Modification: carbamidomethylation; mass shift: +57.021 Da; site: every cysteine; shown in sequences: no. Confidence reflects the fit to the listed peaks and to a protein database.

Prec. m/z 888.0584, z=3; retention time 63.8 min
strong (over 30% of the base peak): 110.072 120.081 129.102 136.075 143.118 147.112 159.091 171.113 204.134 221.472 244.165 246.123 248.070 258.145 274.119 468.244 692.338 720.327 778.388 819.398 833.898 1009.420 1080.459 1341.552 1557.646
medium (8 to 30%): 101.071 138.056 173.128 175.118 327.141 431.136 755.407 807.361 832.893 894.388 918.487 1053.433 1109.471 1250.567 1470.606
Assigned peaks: 147.112 = y1 | 468.244 = y4 | 692.338 = y6 | 807.361 = y7 | 894.388 = y8 | 1009.420 = y9 | 1080.459 = y10 | 1341.552 = y13 | 1470.606 = y14 | 1557.646 = y15 | 1109.471 = y21^2+ | 171.113 = b2 | 258.145 = b3 | 129.102 = y1-H2O | 143.118 = a2 | 246.123 = internal SW-CO | 248.070 = internal SC | 274.119 = internal SW | 110.072 = immonium H | 120.081 = immonium F | 159.091 = immonium W
Rank 1: VASWLSCNSVSEGGFADSDSHSSFK isolated at M+1
Certainty: high, 90%
Molecular formula: C113H165N31O42S; Intensity explained: 65%; Protein: Histone-lysine N-methyltransferase SETDB1 (SETDB1, Q15047); Residues the ladder does not order: V1-A2, L5-V10, G13-F15, S20-H21, S22-F24

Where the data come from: Organism(s): Homo sapiens. Sample conditions: material: liver tissue; method: LC-MS/MS, Q Exactive HF. The sample was digested using trypsin. How were the ions fragmented? By HCD.